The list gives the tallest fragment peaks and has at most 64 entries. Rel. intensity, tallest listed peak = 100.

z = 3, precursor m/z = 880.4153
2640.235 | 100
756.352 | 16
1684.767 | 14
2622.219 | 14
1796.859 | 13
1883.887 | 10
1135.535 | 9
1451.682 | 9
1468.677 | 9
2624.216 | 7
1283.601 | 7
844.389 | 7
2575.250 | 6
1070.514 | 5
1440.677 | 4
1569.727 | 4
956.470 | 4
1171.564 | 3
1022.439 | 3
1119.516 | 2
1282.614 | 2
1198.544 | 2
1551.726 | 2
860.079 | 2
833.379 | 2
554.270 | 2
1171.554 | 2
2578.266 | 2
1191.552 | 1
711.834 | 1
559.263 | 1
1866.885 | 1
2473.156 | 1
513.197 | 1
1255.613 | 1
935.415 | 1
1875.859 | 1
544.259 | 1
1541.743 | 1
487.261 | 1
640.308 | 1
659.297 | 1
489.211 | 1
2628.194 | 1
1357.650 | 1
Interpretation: FN(+0.98)GGGHINHSIFWTNLSPN(+0.98)GGGEPK
Est. probability: 75%
Next best: FNGGGHIN(+0.98)HSIFWTNLSPN(+0.98)GGGEPK (10%)
Protein: Superoxide dismutase [Mn], mitochondrial (SOD2, P04179); Position in protein: 90-114
Peak labels, taking the likeliest candidate:
| m/z | ion |
|---|---|
| 513.197 | int. PN(+0.98)GGGE |
| 559.263 | b(11)-H2O++ |
| 659.297 | y(7) |
| 756.352 | y(8) |
| 833.379 | b(15)-H2O++ |
| 844.389 | y(16)-NH3++ |
| 935.415 | b(9) |
| 956.470 | y(10) |
| 1022.439 | b(10) |
| 1070.514 | y(11) |
| 1135.535 | b(11) |
| 1171.554 | y(12) |
| 1198.544 | b(23)++ |
| 1282.614 | b(12) |
| 1357.650 | y(13) |
| 1440.677 | a(13) |
| 1468.677 | b(13) |
| 1551.726 | b(14)-H2O |
| 1569.727 | b(14) |
| 1796.859 | b(16) |
| 1866.885 | b(17)-NH3 |
| 1883.887 | b(17) |

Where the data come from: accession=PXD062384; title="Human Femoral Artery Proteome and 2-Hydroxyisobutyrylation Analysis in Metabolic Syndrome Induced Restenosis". The sample was obtained from Homo sapiens. Digest: trypsin. Acquisition instrument: timsTOF Pro. Where isotope peaks gave a fragment's charge, it was converted to its singly charged m/z.